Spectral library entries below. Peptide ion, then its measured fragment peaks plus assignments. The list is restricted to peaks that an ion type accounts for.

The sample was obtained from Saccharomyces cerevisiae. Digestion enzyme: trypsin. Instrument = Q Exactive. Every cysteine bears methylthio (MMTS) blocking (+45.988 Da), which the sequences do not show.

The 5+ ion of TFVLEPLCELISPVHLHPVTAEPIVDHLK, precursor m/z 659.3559
[243.13,10] internal-LE
[249.12,79] b2
[279.05,26] internal-CE
[298.18,9] internal-ISP
[348.19,39] b3
[360.14,9] internal-PLC
[392.13,21] internal-LCE
[397.25,11] y3
[411.25,30] y7++
[512.28,26] y4
[590.31,14] b5
[602.26,14] internal-PLCEL
[611.35,55] y5
[687.36,13] b6
[724.44,12] y6
[800.45,14] b7
[821.48,100] y7
[919.47,23] b16++
[951.52,14] y17++
[995.04,24] y18++
[1021.56,12] y9
[1122.61,31] y10
[1318.71,13] y12
How sure: high